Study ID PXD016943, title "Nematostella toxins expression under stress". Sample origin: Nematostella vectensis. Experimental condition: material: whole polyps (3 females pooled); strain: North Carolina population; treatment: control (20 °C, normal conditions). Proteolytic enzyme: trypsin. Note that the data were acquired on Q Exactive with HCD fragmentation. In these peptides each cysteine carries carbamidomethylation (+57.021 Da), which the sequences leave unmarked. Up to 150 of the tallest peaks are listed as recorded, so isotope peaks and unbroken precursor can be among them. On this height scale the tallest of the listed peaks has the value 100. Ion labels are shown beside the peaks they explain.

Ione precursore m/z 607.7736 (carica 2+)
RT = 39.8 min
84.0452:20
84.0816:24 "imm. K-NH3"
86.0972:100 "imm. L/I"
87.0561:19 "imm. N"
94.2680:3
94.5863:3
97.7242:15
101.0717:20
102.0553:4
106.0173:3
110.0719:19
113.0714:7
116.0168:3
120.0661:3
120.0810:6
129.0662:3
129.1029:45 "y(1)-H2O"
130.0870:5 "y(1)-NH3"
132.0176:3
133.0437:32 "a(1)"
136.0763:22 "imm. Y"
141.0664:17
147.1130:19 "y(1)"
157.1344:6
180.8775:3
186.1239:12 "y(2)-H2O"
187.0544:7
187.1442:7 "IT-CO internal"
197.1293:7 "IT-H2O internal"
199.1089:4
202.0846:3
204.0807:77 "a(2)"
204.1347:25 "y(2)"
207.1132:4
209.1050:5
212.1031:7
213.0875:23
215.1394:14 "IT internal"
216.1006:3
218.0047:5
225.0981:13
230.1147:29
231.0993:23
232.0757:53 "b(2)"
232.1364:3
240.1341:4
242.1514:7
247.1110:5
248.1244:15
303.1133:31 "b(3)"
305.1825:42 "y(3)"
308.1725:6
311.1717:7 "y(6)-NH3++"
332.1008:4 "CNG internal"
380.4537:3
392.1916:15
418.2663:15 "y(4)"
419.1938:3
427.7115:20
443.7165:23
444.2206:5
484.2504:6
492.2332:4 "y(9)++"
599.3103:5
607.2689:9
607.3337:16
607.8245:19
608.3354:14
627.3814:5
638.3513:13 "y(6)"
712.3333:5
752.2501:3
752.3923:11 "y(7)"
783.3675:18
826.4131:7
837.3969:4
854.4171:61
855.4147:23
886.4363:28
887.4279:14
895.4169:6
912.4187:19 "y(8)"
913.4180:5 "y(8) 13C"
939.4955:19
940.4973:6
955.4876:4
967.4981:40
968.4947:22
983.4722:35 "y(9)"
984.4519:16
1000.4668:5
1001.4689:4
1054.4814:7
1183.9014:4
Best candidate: CAACNGYITGK
P(correct): 0.99
Modified residues: only the fixed ones
Chemical formula: C49H79N15O17S2
Theoretical neutral mass: 1213.5220 Da
Error: +8.8 ppm
Explained intensity: 47%
Backbone bonds with an ion: 8 of 10
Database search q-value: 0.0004
From protein: LIM zinc-binding domain-containing protein (NEMVEDRAFT_v1g164443, A7RZ98)
Organism: Nematostella vectensis
Precursor neutral mass: 1213.533 Da
Peptide ends: one end was not made by the enzyme
Residues the ladder does not order: C1-A2, G6-Y7